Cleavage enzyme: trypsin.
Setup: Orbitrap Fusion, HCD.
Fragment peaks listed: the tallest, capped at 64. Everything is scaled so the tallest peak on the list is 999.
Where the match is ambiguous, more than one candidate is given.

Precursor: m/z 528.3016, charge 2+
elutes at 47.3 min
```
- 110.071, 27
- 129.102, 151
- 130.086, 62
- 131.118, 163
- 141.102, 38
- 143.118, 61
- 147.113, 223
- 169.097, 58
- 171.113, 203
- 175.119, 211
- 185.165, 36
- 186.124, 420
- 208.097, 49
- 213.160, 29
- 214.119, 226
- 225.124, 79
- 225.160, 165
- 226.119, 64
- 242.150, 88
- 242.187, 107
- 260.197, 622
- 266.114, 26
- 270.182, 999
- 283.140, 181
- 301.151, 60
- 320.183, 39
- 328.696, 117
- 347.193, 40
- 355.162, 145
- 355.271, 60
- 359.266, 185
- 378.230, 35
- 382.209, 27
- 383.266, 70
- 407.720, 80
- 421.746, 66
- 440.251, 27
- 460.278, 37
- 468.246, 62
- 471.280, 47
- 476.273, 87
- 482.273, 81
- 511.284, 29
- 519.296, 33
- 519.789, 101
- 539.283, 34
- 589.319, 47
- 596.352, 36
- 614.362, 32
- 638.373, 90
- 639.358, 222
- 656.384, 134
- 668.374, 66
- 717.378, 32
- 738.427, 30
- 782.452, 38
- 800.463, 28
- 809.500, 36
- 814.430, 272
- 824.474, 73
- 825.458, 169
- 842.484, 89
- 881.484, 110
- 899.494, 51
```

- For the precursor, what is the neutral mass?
  1054.589 Da, obtained as 2 × (m/z − 1.00728).

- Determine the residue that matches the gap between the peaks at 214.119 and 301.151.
  Delta = 87.032; match: serine (S) (residue mass 87.032).

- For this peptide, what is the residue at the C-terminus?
  Arginine, symbol R.

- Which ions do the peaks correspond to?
  y1 175.119, a2 186.124, b2 214.119, b3-18 283.140, b3 301.151, y5-17^2+ 320.183, y5^2+ 328.696, y6^2+ 378.230, b4-18 382.209, y7^2+ 421.746, y8^2+ 471.280, int(PLRD) 482.273, precursor-18^2+ 519.296, precursor-17^2+ 519.789, y5-18 638.373, y5-17 639.358, y5 656.384, y6-17 738.427, y7-18 824.474, y7-17 825.458, y7 842.484, b8 881.484

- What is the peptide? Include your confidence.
  NVSVPLRDR
Est. probability: 99%
Competing matches: none in contention
Apparently also in the isolation window: LQPQEIAEK, charge 2, m/z 528.29; its peaks: y1 147.113, b2 242.150, y3 347.193, y4 460.278, y5 589.319, y6 717.378, y7 814.430